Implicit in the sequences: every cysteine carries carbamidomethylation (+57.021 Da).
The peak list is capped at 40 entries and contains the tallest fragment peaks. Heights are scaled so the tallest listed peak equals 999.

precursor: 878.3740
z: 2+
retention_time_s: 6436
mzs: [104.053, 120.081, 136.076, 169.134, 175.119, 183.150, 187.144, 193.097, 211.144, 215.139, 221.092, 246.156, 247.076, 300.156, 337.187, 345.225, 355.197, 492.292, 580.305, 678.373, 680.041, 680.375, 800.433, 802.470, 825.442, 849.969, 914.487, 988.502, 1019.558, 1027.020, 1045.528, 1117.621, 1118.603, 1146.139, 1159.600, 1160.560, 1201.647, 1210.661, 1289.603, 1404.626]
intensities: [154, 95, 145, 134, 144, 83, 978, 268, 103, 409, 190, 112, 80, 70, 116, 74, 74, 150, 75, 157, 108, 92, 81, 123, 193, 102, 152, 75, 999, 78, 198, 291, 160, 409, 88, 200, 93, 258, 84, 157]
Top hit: GYMDEDGYFWFVAR
Confidence: very likely
Next best: none
Mass error: -3.7 ppm | Matched intensity: 32% | Bonds covered: 12 of 13 | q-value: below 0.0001 | Precursor neutral mass: 1754.733 Da
Peak annotations:
  175.119 y1 +R
  246.156 y2 +A
  345.225 y3 +V
  492.292 y4 +F
  678.373 y5 +W
  825.442 y6 +F
  988.502 y7 +Y
  1045.528 y8 +G
  1160.560 y9 +D
  1289.603 y10 +E
  1404.626 y11 +D
  221.092 b2 +GY
  193.097 a2
  104.053 immonium M
  120.081 immonium F
  136.076 immonium Y

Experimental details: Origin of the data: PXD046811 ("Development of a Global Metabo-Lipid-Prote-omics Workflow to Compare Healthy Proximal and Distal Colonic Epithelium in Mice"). Species sampled: Mus musculus. Sample details: genotype: wild type; health: healthy. Proteins were proteolysed with trypsin. The mass spectrometer used was Q Exactive HF-X, with HCD as the fragmentation method.